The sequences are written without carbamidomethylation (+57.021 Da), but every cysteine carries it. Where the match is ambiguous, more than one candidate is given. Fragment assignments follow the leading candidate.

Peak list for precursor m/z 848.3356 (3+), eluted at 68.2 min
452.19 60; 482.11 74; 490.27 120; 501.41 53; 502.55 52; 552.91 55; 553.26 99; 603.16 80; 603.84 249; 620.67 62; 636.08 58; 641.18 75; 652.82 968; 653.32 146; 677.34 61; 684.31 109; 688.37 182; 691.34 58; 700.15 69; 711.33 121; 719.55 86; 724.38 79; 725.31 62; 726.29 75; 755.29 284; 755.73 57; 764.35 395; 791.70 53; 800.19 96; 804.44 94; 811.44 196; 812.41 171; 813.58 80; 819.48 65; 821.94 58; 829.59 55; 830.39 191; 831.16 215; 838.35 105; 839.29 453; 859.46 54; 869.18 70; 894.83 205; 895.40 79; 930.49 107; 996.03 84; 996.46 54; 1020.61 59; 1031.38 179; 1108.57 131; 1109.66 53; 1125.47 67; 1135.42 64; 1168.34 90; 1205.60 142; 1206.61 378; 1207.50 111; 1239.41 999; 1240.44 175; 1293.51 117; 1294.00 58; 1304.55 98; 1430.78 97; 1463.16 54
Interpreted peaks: y3 = 482.11; y4 = 553.26; y5 = 684.31; y6 = 755.29; y8 = 996.46; y11 = 1304.55; y11^2 = 652.82; y12^2 = 688.37; y15^3 = 603.16; b9 = 1168.34; b10 = 1239.41; b14^2 = 838.35; b15^2 = 894.83; b16^2 = 930.49; b17^2 = 996.03; b18^2 = 1031.38; b10 iso1 = 1240.44
Likeliest peptide: GQEM(ox)CDHYMAPPNQLAMACM(ox)R, probability 70% or GQEMCDHYM(ox)APPNQLAMACM(ox)R, probability 20%
Taxon: Prymnesium parvum
Neutral mass: 2541.985 Da

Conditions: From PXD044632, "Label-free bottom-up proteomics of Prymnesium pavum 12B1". Material from Prymnesium parvum was analysed. Sample conditions: strain: 12B1; material: lyophilized cell pellet; extract: tryptic peptides (urea/SDS lysate). Proteolytic enzyme: trypsin. How were the spectra acquired? On Orbitrap Fusion, using CID. Low-resolution MS/MS; allow 0.5 m/z on fragment masses.